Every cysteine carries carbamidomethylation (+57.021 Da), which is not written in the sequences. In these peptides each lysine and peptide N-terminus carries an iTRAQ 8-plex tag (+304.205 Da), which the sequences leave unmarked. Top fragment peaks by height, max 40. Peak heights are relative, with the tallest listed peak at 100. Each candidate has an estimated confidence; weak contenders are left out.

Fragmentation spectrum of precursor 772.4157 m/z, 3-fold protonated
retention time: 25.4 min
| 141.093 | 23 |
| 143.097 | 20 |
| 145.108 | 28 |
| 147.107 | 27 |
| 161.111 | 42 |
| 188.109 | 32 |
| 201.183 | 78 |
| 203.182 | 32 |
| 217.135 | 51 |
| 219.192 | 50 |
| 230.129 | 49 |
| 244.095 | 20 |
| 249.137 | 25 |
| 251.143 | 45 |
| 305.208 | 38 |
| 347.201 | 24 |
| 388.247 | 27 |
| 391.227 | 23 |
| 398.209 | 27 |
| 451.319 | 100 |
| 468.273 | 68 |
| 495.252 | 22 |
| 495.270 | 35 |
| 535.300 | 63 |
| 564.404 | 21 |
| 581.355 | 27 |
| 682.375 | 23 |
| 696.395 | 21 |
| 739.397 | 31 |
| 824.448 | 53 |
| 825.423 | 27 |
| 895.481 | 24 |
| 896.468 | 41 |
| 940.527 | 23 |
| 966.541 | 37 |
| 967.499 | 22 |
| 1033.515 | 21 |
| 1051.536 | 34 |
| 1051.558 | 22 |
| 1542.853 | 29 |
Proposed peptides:
* YLN(+0.98)EAALGDANQDAIK (prob. 98%)
Formula: C87[13C]14H163N25[15N]2O34 | Theoretical neutral mass: 2314.2266 Da | Matched intensity: 23% | Source protein: Ribulose bisphosphate carboxylase/oxygenase activase, chloroplastic (Ahy_B07g087748, A0A444YCV9) | Taxon: Arachis hypogaea | Stretches of unproven order: L7-A14
Assigned peaks:
| 141.093 | 23 | = unknown
| 143.097 | 20 | = unknown
| 145.108 | 28 | = unknown
| 147.107 | 27 | = unknown
| 161.111 | 42 | = unknown
| 188.109 | 32 | = unknown
| 201.183 | 78 | = unknown
| 203.182 | 32 | = unknown
| 217.135 | 51 | = unknown
| 219.192 | 50 | = unknown
| 230.129 | 49 | = unknown
| 244.095 | 20 | = unknown
| 249.137 | 25 | = unknown
| 251.143 | 45 | = unknown
| 305.208 | 38 | = unknown
| 347.201 | 24 | = unknown
| 388.247 | 27 | = unknown
| 391.227 | 23 | = unknown
| 398.209 | 27 | = unknown
| 451.319 | 100 | = y(1)
| 468.273 | 68 | = b(1)
| 495.252 | 22 | = unknown
| 495.270 | 35 | = unknown
| 535.300 | 63 | = unknown
| 564.404 | 21 | = y(2)
| 581.355 | 27 | = b(2)
| 682.375 | 23 | = unknown
| 696.395 | 21 | = b(3)
| 739.397 | 31 | = unknown
| 824.448 | 53 | = unknown
| 825.423 | 27 | = b(4)
| 895.481 | 24 | = unknown
| 896.468 | 41 | = b(5)
| 940.527 | 23 | = unknown
| 966.541 | 37 | = unknown
| 967.499 | 22 | = b(6)
| 1033.515 | 21 | = unknown
| 1051.536 | 34 | = unknown
| 1051.558 | 22 | = unknown
| 1542.853 | 29 | = unknown

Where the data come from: Organism of origin: Arachis hypogaea. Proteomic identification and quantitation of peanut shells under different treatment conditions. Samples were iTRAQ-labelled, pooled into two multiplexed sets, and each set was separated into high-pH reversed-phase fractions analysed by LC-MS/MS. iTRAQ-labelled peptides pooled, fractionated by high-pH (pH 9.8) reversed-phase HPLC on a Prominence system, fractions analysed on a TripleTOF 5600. Sample details: run type: fraction series; material: shell; extract: high-pH reversed-phase peptide fraction; itraq channels: mixed treatment conditions. Proteolysis: trypsin. The mass spectrometer used for acquisition was TripleTOF 5600.